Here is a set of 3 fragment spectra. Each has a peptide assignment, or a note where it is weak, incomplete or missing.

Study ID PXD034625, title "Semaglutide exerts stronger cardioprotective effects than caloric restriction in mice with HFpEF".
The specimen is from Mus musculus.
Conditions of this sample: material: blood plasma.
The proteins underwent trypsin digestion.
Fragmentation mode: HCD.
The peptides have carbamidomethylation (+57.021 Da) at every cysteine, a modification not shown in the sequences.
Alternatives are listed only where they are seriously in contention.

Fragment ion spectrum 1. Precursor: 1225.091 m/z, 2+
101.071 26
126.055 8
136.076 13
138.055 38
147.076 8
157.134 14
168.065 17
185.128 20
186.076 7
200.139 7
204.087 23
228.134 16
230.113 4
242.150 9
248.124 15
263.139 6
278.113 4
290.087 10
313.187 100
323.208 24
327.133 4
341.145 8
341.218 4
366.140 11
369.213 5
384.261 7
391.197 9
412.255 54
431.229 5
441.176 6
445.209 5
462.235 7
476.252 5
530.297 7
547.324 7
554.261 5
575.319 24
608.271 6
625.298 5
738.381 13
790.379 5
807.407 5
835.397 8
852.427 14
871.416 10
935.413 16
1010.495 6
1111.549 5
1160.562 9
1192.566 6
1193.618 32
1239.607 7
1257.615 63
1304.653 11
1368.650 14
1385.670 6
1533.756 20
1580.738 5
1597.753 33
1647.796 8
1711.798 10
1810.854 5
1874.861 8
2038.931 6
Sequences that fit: {"AIQVYYNPDQPPKP(ox)GMIDSATQ": "moderate", "AIQVYYNPDQPPKPGM(ox)IDSATQ": "very weak"}
Peak labels (first sequence): 101.071 (imm. Q); 136.076 (imm. Y); 147.076 (y1); 157.134 (a2); 185.128 (b2); 200.139 (internal QV-CO); 228.134 (internal QV); 230.113 (y2-H2O); 242.150 (internal IQ); 248.124 (y2); 263.139 (internal VY); 278.113 (internal YN); 313.187 (b3); 323.208 (internal PPK); 327.133 (internal YY); 341.145 (internal PDQ); 341.218 (internal IQV); 384.261 (a4); 391.197 (internal QVY); 412.255 (b4); 441.176 (internal YYN); 547.324 (a5); 554.261 (internal QVYY); 575.319 (b5); 738.381 (b6); 790.379 (y15-H2O²⁺); 835.397 (b7-NH3); 852.427 (b7); 935.413 (y9); 1160.562 (y11); 1192.566 (b10); 1239.607 (y12-H2O); 1257.615 (y12); 1368.650 (b12-H2O); 1385.670 (y13); 1580.738 (y15-NH3); 1597.753 (y15); 1711.798 (y16); 1874.861 (y17)

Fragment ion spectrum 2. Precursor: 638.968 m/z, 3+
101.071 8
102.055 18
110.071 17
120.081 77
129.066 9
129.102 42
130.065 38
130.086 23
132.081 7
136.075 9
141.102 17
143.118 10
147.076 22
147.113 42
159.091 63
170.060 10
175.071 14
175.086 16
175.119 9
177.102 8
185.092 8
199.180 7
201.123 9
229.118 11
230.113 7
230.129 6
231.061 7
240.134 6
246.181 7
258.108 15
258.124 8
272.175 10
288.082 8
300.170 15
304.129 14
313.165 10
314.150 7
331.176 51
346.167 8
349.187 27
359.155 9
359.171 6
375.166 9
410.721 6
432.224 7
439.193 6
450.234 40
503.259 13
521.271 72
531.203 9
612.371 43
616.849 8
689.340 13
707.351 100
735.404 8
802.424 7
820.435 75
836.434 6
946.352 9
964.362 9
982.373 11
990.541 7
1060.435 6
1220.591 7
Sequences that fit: {"SSTTNGFDDGIIWATW(ox)K": "strong"}
Peak labels: 120.081 (imm. F); 129.102 (y1-H2O); 130.086 (y1-NH3); 147.076 (a2); 147.113 (y1); 159.091 (imm. W); 175.071 (b2); 230.129 (internal WA-CO); 231.061 (internal DD); 258.108 (b3-H2O); 258.124 (internal WA); 272.175 (internal IW-CO); 288.082 (internal DDG); 300.170 (internal IW); 304.129 (internal TW(ox)); 331.176 (y2-H2O); 349.187 (y2); 359.155 (b4-H2O); 359.171 (internal WAT); 375.166 (internal ATW(ox)); 410.721 (y6²⁺); 432.224 (y3-H2O); 450.234 (y3); 503.259 (y4-H2O); 521.271 (y4); 531.203 (b6-NH3); 689.340 (y5-H2O); 707.351 (y5); 802.424 (y6-H2O); 820.435 (y6); 964.362 (b10-H2O); 982.373 (b10); 990.541 (y8); 1220.591 (y10)

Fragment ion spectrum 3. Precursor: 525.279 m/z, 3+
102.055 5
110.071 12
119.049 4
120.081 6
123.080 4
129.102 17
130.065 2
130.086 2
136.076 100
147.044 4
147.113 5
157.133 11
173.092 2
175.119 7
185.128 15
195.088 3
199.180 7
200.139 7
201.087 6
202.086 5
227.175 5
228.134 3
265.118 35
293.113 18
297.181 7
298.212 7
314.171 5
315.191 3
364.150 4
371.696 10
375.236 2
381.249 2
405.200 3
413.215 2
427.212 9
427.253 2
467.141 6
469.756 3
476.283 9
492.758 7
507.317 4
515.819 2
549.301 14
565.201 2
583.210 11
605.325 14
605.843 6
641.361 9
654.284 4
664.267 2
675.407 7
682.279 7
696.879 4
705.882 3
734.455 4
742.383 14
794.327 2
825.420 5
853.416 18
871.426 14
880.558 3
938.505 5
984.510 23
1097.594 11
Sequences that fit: {"YEALLLT(fo)HETSIR": "strong"}
Peak labels: 102.055 (imm. E); 110.071 (imm. H); 136.076 (imm. Y); 157.133 (internal AL-CO); 173.092 (internal EA-CO); 175.119 (y1); 185.128 (internal AL); 199.180 (internal LL-CO); 201.087 (internal EA); 227.175 (internal LL); 265.118 (a2); 293.113 (b2); 298.212 (internal ALL); 314.171 (internal EAL); 364.150 (b3); 371.696 (y6²⁺); 375.236 (y3); 427.212 (y7-H2O²⁺); 427.253 (internal EALL); 476.283 (y4); 492.758 (y8²⁺); 549.301 (y9²⁺); 605.325 (y5); 605.843 (y10²⁺); 641.361 (y11²⁺); 696.879 (y12-H2O²⁺); 705.882 (y12²⁺); 742.383 (y6); 853.416 (y7-H2O); 871.426 (y7); 984.510 (y8); 1097.594 (y9)